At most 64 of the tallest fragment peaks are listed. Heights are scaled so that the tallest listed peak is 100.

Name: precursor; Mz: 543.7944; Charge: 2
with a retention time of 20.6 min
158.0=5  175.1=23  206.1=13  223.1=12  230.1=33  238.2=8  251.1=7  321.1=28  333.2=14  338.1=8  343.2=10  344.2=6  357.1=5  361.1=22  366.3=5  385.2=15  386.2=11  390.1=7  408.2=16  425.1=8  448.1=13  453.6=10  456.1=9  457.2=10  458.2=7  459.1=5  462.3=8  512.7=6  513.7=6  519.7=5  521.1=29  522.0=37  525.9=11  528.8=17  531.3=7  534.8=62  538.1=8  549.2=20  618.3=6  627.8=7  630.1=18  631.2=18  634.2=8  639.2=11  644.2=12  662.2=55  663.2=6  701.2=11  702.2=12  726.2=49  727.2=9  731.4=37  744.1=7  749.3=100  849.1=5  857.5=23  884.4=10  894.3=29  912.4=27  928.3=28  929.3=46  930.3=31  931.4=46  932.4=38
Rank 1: (+229.16)-MSTLSYR
Certainty: 99%
Close rivals: nothing close
Theoretical neutral mass: 1085.5742 Da | Precursor mass error: +0.0 ppm | Bonds covered: 6 of 6 | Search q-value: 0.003 | Source protein: Type-1 angiotensin II receptor (AGTR1, P30556) | Protein positions: 334-340 | Organism: Homo sapiens
Ions assigned: {"y1-NH3": 158.0, "y1": 175.1, "y2-NH3": 321.1, "a1": 333.2, "y2": 338.1, "b1": 361.1, "y3": 425.1, "b2": 448.1, "b3-H2O": 531.3, "precursor-H2O++": 534.8, "y4": 538.1, "b3": 549.2, "y5": 639.2, "b4-H2O": 644.2, "b4": 662.2, "b4 M+1": 663.2, "y6": 726.2, "y6 M+1": 727.2, "b5": 749.3, "a6": 884.4, "b6-H2O": 894.3, "b6": 912.4}

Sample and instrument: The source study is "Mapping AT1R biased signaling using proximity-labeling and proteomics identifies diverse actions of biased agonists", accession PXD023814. Species: Homo sapiens. Recorded for this sample: material: cells (streptavidin-enriched proximity-labeled proteins); genotype: doxycycline-inducible AT1R-APEX overexpression; extract: biotin-streptavidin enrichment; method: TMT multiplexed labeling, Orbitrap. The protein sample was treated with trypsin for digestion. Method used for fragmentation: CID. Fragments were measured at unit resolution, so match them within 0.5 m/z.